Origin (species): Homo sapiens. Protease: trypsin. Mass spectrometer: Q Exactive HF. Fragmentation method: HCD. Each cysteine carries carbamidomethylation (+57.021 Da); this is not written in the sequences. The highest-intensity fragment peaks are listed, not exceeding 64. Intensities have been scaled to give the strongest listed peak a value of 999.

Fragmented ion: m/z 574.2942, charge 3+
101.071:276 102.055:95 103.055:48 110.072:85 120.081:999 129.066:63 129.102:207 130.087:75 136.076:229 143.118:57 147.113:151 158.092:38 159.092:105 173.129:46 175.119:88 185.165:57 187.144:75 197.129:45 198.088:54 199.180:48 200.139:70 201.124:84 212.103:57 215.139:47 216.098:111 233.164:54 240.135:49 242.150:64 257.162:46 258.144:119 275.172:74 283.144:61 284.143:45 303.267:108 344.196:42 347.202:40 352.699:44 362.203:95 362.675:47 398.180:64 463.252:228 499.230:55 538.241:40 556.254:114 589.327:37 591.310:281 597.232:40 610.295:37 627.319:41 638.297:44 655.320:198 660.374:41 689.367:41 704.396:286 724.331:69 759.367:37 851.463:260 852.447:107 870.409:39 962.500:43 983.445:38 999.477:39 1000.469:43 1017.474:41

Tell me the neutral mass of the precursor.
The neutral mass is 1719.861 Da, from (m/z − 1.00728) × 3.

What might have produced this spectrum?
{"NPWTGVSQFLQTSQK": "99%"}

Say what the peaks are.
101.07 Q immonium, 120.08 F immonium, 129.10 y1-H2O, 130.09 y1-NH3, 147.11 y1, 159.09 W immonium, 198.09 internal-SQ-H2O, 212.10 b2, 216.10 internal-SQ, 242.15 internal-LQ, 257.16 y2-H2O, 258.14 y2-NH3, 275.17 y2, 344.20 y3-H2O, 352.70 y6++, 362.20 y3, 398.18 b3, 463.25 y4, 499.23 b4, 538.24 b5-H2O, 556.25 b5, 591.31 y5, 638.30 b6-NH3, 655.32 b6, 704.40 y6, 851.46 y7, 870.41 b8, 962.50 y8-NH3, 999.48 b9-H2O, 1017.47 b9

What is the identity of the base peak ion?
It is F immonium at m/z 120.081: the immonium ion of phenylalanine.

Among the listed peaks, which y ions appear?
y1, y2, y3, y4, y5, y6 and y7.

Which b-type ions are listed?
b2, b3, b4, b5, b6, b8 and b9.